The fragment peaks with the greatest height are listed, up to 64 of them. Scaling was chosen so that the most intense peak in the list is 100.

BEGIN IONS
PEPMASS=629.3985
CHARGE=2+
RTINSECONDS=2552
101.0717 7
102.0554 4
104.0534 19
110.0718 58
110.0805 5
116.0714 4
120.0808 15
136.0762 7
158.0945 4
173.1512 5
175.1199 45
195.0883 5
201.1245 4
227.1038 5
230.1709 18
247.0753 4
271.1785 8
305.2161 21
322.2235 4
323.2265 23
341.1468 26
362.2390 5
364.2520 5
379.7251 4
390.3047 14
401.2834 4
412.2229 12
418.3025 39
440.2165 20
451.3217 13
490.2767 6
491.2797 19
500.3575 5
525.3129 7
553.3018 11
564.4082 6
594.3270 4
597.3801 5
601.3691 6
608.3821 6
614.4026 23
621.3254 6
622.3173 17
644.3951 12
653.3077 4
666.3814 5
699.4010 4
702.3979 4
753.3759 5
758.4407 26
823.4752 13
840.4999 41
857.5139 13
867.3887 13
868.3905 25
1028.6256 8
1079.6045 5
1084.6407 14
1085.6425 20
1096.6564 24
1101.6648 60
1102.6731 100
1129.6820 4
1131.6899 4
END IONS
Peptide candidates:
  [TMTpro]-LPENVLLR 99%
Mods: a TMTpro tag on the N-terminus; Calculated mass: 1256.7777 Da; Precursor mass error: +3.8 ppm; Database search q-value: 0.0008; Protein match: Geranylgeranyl transferase type-2 subunit alpha (Rabggta, Q9JHK4); Position in protein: 203-210; Taxon: Mus musculus; Neutral mass: 1256.782 Da; Stretches of unproven order: P2-E3
Identified fragments: 102.06 (imm(E)) | 158.09 (y1-NH3) | 175.12 (y1) | 271.18 (y2-NH3) | 305.22 (intact tag) | 341.15 (internal-PEN) | 390.30 (a1) | 401.28 (y3) | 418.30 (b1) | 440.22 (internal-PENV) | 500.36 (y4) | 553.30 (internal-PENVL) | 597.38 (y5-NH3) | 614.40 (y5) | 644.40 (b3) | 666.38 (internal-PENVLL) | 758.44 (b4) | 823.48 (y7-NH3) | 840.50 (y7) | 857.51 (b5)

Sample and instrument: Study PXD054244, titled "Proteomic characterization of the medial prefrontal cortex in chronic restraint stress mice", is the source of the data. The analysed material came from Mus musculus. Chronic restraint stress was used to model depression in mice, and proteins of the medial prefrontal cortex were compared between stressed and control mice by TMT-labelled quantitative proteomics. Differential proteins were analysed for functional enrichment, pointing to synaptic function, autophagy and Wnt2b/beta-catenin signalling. Experimental condition: material: medial prefrontal cortex. Protease for the digest: trypsin. MS used: Orbitrap Fusion Lumos.